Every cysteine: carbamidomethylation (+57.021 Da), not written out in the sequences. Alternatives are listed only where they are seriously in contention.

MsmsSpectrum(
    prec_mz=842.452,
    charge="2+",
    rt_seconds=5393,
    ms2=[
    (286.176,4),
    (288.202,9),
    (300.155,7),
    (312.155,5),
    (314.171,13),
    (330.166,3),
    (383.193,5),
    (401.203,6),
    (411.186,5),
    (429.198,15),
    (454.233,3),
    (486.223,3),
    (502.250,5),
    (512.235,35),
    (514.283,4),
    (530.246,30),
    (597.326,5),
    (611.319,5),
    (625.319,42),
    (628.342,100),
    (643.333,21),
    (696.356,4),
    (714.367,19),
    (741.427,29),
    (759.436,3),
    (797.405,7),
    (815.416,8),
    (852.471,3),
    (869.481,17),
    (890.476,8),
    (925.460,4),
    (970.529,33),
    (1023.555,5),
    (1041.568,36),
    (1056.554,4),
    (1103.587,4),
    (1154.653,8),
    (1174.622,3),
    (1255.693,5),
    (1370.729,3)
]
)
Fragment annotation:
288.20	y2 +LR
714.37	y6
815.42	y7 +T
1056.55	y9 +QI
628.34	b6
869.48	b8 +QI
970.53	b9 +T
696.36	y6-H2O
797.41	y7-H2O
411.19	b4-NH3
512.24	b5-NH3
314.17	AEL internal
Rank 1: VNDVTVQITEPAELR
Conf.: 85%
Monoisotopic mass: 1682.8839 Da | Cleavages seen: 4 of 14 | Observed mass: 1682.889 Da

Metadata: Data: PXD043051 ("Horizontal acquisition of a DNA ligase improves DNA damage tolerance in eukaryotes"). The sample was obtained from Adineta vaga. Sample conditions: material: whole animal soluble protein extract. The digest was prepared with trypsin. Instrument = timsTOF Pro.